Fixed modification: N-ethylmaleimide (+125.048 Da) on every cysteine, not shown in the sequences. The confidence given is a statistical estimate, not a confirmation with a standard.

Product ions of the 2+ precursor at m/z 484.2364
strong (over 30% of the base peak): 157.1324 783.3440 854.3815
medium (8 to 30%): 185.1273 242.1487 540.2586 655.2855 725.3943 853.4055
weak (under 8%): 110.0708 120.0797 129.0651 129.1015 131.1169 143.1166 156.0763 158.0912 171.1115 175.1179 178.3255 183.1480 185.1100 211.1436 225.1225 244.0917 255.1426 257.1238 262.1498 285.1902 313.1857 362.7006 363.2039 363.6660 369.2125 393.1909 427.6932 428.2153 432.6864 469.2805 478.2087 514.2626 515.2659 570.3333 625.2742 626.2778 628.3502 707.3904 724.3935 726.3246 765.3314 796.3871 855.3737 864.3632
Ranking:
1. LAGADFMSR	99%
PTMs: none
Elemental formula: C41H66N12O13S
Theoretical neutral mass: 966.4593 Da
Precursor error: -1.1 ppm
Cleavages seen: 8 of 8
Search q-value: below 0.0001
Precursor neutral mass: 966.458 Da
Specificity: one end was not made by the enzyme
Order taken from the database: none
Annotation: 175.1179 -> y(1) | 262.1498 -> y(2) | 393.1909 -> y(3) | 540.2586 -> y(4) | 655.2855 -> y(5) | 726.3246 -> y(6) | 363.6660 -> y(6)^2 | 783.3440 -> y(7) | 854.3815 -> y(8) | 427.6932 -> y(8)^2 | 185.1273 -> b(2) | 242.1487 -> b(3) | 313.1857 -> b(4) | 428.2153 -> b(5) | 158.0912 -> y(1)-NH3 | 765.3314 -> y(7)-H2O | 157.1324 -> a(2) | 285.1902 -> a(4) | 129.0651 -> AG internal | 244.0917 -> GAD internal | 120.0797 -> immonium F

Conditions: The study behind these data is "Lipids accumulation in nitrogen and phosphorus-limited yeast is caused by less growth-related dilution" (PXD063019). Species listed for the study: Yarrowia lipolytica and Rhodotorula toruloides. The peptides come from proteins digested with trypsin. Fragmentation was done with HCD.